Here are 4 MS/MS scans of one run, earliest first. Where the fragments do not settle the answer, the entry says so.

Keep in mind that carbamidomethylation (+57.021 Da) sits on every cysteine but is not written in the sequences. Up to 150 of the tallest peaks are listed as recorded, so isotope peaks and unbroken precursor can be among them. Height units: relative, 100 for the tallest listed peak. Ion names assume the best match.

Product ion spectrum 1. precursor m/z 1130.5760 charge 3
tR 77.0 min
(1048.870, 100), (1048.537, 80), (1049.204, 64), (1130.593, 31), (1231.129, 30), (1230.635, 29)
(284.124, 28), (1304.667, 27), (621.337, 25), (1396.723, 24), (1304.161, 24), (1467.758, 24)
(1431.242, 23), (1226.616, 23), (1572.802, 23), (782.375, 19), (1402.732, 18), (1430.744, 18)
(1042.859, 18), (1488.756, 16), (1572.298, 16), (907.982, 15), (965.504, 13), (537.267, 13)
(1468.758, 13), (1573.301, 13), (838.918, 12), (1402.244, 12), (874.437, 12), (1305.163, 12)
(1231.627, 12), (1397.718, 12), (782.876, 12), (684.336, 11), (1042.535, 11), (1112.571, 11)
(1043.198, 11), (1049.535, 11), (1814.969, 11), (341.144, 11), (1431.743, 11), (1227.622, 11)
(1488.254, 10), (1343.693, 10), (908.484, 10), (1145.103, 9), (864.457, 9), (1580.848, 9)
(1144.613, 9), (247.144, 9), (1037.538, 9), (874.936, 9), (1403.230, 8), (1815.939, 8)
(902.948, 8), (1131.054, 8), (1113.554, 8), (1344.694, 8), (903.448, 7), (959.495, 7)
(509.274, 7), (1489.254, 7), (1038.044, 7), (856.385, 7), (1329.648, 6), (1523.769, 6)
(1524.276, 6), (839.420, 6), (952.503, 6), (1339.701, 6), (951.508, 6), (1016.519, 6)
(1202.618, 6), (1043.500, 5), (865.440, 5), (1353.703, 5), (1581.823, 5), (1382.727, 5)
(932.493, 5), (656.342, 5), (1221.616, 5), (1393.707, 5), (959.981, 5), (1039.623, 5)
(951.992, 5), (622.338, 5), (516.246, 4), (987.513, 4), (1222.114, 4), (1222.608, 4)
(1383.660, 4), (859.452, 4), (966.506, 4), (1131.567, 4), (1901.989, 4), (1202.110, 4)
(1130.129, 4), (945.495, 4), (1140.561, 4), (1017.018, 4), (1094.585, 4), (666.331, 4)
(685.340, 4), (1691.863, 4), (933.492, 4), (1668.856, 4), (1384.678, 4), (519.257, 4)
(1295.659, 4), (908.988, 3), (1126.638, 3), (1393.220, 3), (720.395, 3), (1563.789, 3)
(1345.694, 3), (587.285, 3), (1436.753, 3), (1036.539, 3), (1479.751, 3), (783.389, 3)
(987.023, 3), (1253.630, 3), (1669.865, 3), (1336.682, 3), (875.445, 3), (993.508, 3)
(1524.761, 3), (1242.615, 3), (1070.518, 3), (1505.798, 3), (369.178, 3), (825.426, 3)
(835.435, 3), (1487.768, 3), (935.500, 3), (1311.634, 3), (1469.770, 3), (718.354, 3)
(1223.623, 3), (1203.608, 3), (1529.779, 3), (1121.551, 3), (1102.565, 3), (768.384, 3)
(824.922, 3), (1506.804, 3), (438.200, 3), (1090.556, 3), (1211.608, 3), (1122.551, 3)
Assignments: 718.354 -> y5, 932.493 -> y7 +TL, 1343.693 -> y11, 1668.856 -> y14 +PLD, 1336.682 -> y23^2+, 1393.220 -> y24^2+ +L, 1436.753 -> y25^2+ +S, 945.495 -> b9, 825.426 -> b15^2+, 1113.554 -> y19-H2O^2+, 933.492 -> y7 13C, 1344.694 -> y11 13C, 1345.694 -> y11 13C2, 1669.865 -> y14 13C
Best match: SITNTSLN[+0.9840]LSIYHGFAPLDPSNITLQEWQK as its M+1 isotope
Probability correct: 0.35
Other possibilities: SITNTSLNLSIYHGFAPLDPSNITLQEWQK as its M+2 isotope (confidence 0.05)
The extra dalton could be deamidation or an isotope peak.

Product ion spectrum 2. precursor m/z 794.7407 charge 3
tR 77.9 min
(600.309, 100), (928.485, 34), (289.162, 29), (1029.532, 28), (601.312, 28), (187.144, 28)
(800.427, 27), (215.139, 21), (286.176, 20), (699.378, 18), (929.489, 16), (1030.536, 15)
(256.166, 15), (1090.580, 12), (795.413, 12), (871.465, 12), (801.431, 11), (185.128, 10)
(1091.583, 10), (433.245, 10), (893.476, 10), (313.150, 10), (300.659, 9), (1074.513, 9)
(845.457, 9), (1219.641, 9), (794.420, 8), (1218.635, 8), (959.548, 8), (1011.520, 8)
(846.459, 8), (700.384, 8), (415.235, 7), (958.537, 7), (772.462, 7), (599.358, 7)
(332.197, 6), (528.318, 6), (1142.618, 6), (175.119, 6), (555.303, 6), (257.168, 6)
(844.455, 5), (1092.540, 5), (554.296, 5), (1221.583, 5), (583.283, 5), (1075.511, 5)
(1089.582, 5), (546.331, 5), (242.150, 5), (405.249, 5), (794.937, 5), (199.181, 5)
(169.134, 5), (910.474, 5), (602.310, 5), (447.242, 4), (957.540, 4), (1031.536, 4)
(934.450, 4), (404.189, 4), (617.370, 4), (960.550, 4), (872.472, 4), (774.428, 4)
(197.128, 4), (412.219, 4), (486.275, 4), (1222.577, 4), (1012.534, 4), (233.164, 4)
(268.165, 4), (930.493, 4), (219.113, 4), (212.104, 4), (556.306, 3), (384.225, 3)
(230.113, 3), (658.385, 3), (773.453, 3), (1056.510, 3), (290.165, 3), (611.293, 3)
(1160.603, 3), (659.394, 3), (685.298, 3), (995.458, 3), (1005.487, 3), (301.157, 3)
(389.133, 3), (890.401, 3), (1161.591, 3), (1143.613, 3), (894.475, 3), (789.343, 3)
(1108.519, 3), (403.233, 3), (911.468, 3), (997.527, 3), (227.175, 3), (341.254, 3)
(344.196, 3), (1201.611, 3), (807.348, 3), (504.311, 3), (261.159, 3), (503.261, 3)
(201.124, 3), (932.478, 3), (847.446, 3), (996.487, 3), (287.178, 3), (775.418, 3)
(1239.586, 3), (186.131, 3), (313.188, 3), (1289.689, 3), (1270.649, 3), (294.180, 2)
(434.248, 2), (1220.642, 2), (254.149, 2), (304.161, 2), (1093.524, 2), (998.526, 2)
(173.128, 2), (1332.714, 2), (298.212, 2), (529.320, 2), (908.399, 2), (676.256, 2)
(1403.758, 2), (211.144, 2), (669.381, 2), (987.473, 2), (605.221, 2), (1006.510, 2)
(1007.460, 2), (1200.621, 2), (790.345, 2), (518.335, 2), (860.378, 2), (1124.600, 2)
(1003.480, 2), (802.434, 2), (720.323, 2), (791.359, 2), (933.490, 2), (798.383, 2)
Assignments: 175.119 -> y1 +R, 289.162 -> y3 +GG, 404.189 -> y4 +D, 503.261 -> y5 +V, 600.309 -> y6 +P, 300.659 -> y6^2+, 699.378 -> y7 +V, 800.427 -> y8 +T, 871.465 -> y9 +A, 928.485 -> y10 +G, 1029.532 -> y11 +T, 1142.618 -> y12 +I, 1289.689 -> y13 +F, 215.139 -> b2 +TI, 286.176 -> b3 +A, 433.245 -> b4 +F, 546.331 -> b5 +L, 617.370 -> b6 +A, 934.450 -> b9 +SDD, 1005.487 -> b10 +A, 1239.586 -> b12 +SF, 583.283 -> y6-NH3, 910.474 -> y10-H2O, 1011.520 -> y11-H2O, 1124.600 -> y12-H2O, 197.128 -> b2-H2O, 268.165 -> b3-H2O, 415.235 -> b4-H2O, 528.318 -> b5-H2O, 599.358 -> b6-H2O, 987.473 -> b10-H2O, 1074.513 -> b11-H2O, 1221.583 -> b12-H2O, 187.144 -> a2, 405.249 -> a4, 518.335 -> a5, 173.128 -> internal TV-CO, 185.128 -> internal IA, 201.124 -> internal TV, 212.104 -> internal TGA-H2O, 219.113 -> internal AF, 230.113 -> internal TGA, 233.164 -> internal FL-CO, 261.159 -> internal FL, 332.197 -> internal IAF, 389.133 -> internal ASDD, 403.233 -> internal AFLA, 186.131 -> internal IA 13C, 287.178 -> b3 13C, 290.165 -> y3 13C, 301.157 -> y6^2+ 13C, 434.248 -> b4 13C, 529.320 -> b5-H2O 13C, 601.312 -> y6 13C, 602.310 -> y6 13C2, 700.384 -> y7 13C, 801.431 -> y8 13C, 802.434 -> y8 13C2, 872.472 -> y9 13C, 929.489 -> y10 13C, 930.493 -> y10 13C2, 1030.536 -> y11 13C, 1031.536 -> y11 13C2, 1075.511 -> b11-H2O 13C, 1143.613 -> y12 13C, 1222.577 -> b12-H2O 13C
Best match: TIAFLASDDASFITGATVPVDGGR as its M+1 isotope
Probability correct: 0.99
Other possibilities: none
Theoretical neutral mass: 2380.1911 Da
Backbone bonds with an ion: 19 of 23
From protein: Ketoreductase domain-containing protein (PSYICH_LOCUS14871, A0A9P0GHW1)
Order taken from the database: T1-I2, S7-D9

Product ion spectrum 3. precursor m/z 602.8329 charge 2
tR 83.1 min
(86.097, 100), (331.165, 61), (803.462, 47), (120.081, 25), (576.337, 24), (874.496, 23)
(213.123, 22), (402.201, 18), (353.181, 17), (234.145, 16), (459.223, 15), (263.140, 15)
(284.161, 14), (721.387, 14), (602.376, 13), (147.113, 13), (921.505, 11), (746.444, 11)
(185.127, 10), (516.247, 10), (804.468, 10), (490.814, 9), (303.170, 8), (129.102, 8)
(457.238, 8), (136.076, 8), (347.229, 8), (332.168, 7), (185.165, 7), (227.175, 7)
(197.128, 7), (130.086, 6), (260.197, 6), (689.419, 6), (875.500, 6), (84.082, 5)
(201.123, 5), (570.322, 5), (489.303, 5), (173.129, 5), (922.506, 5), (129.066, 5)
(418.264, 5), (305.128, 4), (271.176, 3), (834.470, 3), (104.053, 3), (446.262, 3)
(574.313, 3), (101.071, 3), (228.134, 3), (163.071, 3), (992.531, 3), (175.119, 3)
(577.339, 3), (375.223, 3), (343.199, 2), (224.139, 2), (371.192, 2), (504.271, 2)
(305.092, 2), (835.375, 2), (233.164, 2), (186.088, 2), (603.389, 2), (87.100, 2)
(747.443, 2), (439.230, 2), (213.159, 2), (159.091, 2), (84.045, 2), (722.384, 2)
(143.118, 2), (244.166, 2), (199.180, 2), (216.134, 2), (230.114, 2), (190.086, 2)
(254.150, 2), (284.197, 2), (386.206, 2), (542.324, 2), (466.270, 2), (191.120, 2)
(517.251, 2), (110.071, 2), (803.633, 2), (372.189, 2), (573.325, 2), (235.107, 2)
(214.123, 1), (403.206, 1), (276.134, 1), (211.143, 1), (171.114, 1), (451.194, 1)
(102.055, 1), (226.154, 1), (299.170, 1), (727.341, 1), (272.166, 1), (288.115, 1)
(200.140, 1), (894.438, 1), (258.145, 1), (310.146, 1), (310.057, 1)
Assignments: 147.113 -> y1 +K, 260.197 -> y2 +L, 375.223 -> y3 +D, 446.262 -> y4 +A, 574.313 -> y5 +Q, 721.387 -> y6 +F, 834.470 -> y7 +L, 921.505 -> y8 +S, 992.531 -> y9 +A, 213.123 -> b2 +[+27.9949]-AI, 284.161 -> b3 +A, 371.192 -> b4 +S, 129.102 -> y1-H2O, 130.086 -> y1-NH3, 353.181 -> b4-H2O, 466.270 -> b5-H2O, 185.127 -> a2, 343.199 -> a4, 84.045 -> imm. Q-NH3, 84.082 -> imm. K-NH3, 86.097 -> imm. L/I, 101.071 -> imm. Q, 120.081 -> imm. F, 87.100 -> imm. L/I 13C, 722.384 -> y6 13C, 922.506 -> y8 13C
Best match: [+27.9949]-AIASLFQADLK
Probability correct: 0.85
Other possibilities: none
Theoretical neutral mass: 1203.6499 Da
Backbone bonds with an ion: 9 of 10
From protein: Apolipophorin (PSYICH_LOCUS3168, A0A9P0CET2)
Order taken from the database: A1-I2

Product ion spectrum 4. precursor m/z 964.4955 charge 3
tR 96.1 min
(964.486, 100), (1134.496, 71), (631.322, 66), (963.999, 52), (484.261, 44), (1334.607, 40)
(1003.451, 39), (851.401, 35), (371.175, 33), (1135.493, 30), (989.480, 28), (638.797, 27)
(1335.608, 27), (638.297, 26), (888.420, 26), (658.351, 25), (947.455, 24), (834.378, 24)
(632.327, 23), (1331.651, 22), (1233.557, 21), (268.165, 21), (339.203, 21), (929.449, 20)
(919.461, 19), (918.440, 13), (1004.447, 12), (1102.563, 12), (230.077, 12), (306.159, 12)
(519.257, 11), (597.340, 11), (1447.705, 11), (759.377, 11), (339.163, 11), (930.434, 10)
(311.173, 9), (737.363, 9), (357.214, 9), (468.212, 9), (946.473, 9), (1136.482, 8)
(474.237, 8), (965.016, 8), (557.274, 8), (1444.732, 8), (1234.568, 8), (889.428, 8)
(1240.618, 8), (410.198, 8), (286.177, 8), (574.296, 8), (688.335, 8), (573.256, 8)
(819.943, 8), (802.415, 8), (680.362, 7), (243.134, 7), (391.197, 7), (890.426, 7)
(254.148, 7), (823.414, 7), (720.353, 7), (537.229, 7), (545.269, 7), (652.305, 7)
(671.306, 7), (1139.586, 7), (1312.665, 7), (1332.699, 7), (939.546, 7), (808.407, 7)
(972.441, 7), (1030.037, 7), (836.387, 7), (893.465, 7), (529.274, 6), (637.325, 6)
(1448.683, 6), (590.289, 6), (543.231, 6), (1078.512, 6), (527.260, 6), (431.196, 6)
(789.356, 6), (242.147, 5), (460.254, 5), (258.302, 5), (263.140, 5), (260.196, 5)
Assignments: 306.159 -> y2 +MR, 631.322 -> y5 +PEV, 759.377 -> y6 +Q, 888.420 -> y7 +E, 1003.451 -> y8 +D, 1134.496 -> y9 +M, 1233.557 -> y10 +V, 1334.607 -> y11 +T, 1447.705 -> y12 +L, 286.177 -> b3 +AIT, 357.214 -> b4 +A, 545.269 -> b6 +MG, 658.351 -> b7 +L, 268.165 -> b3-H2O, 339.203 -> b4-H2O, 527.260 -> b6-H2O, 1312.665 -> b13-H2O, 632.327 -> y5 13C, 889.428 -> y7 13C, 890.426 -> y7 13C2, 1004.447 -> y8 13C, 1135.493 -> y9 13C, 1234.568 -> y10 13C, 1335.608 -> y11 13C
Best match: AITAMGLLN[+0.9840]TIETLLTVMDEQPEVMR as its M+1 isotope
Probability correct: 0.70
Other possibilities: AITAMGLLNTIETLLTVMDEQPEVMR as its M+2 isotope (confidence 0.20)
The extra dalton could be deamidation or an isotope peak.
From protein: Importin N-terminal domain-containing protein (PSYICH_LOCUS637, A0A9P0G7Q8)

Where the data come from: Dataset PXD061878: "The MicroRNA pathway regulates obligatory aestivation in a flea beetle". The biological source of the sample is Psylliodes chrysocephalus. Conditions of this sample: material: whole body, adult females (pool of 4). The peptides result from digestion with trypsin. Run on Q Exactive, fragmented with HCD.